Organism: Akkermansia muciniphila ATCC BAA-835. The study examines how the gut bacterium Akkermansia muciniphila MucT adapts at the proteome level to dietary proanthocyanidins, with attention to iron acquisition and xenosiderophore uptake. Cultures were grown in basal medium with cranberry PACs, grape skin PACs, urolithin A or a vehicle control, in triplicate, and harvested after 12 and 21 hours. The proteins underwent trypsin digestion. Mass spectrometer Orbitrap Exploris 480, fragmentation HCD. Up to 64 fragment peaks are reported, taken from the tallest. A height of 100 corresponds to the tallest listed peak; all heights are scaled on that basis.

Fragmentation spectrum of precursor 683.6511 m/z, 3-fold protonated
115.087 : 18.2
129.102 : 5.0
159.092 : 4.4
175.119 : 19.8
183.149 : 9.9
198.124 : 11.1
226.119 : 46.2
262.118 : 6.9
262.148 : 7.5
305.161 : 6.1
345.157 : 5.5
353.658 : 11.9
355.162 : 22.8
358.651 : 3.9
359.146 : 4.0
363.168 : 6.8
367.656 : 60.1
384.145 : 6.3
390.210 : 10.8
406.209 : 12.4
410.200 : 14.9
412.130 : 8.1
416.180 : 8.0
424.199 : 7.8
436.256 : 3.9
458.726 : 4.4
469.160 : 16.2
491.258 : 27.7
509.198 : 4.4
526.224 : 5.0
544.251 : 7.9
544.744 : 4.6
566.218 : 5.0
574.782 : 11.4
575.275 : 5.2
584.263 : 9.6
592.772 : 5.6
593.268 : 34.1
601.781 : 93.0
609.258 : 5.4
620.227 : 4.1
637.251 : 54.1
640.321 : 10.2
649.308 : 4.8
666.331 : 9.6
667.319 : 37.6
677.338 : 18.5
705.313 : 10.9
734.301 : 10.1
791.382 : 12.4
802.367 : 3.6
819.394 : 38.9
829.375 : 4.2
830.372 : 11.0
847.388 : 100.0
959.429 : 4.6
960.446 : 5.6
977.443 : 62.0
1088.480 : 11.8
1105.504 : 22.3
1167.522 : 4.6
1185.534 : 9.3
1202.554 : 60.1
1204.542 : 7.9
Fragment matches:
y_1	175.12
y_2	262.15
y_3	390.21
y_4	491.26
y_5	677.34
y_6	791.38
y_8	977.44
y_9	1105.50
y_10	1202.55
y_10^2+	601.78
b_5	469.16
b_6	566.22
b_7	637.25
b_8	734.30
b_8^2+	367.66
b_9	847.39
b_9^2+	424.20
b_16^2+	830.37
y_8-18	959.43
y_9-17	1088.48
y_9-18^2+	544.25
y_9-17^2+	544.74
y_10-17	1185.53
y_10-17^2+	593.27
b_7-17	620.23
b_8-18^2+	358.65
b_8-17^2+	359.15
b_9-18	829.38
a_7	609.26
a_9	819.39
int PQ-28	198.12
int PQ	226.12
int PQE	355.16
int PIPQ	436.26
int PQEGN	526.22
immonium W	159.09
Peptide call: GCNHGPAPIPQEGNWTQSR
ID confidence: 99%
Modified residues: none
Mass error: +1.6 ppm
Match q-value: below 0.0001
Taxon: Akkermansia muciniphila
Residues whose order the peaks leave open: G1-G5, E12-G13